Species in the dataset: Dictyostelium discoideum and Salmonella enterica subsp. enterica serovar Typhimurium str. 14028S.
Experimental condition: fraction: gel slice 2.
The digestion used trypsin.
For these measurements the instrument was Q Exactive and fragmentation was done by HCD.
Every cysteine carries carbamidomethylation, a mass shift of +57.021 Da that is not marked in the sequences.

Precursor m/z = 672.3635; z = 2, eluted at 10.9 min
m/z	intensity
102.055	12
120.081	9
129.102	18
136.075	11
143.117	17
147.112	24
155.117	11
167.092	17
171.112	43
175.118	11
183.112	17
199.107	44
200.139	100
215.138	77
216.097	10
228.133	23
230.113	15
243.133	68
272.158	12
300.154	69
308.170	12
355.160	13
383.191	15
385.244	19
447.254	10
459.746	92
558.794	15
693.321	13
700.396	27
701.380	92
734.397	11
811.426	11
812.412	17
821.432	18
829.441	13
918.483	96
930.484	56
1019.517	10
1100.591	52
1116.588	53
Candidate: NLPTPSSSISNVK, probability 99%
Modified residues: none
Theoretical neutral mass: 1342.7092 Da
Error: +2.4 ppm
Cleavages seen: 6 of 12
Species: Dictyostelium discoideum
Measured neutral mass: 1342.712 Da
Fragment assignments:
147.11  y1
447.25  y4
734.40  y7
821.43  y8
918.48  y9
459.75  y9++
1116.59  y11
558.79  y11++
228.13  b2
129.10  y1-H2O
200.14  a2
383.19  PTPS internal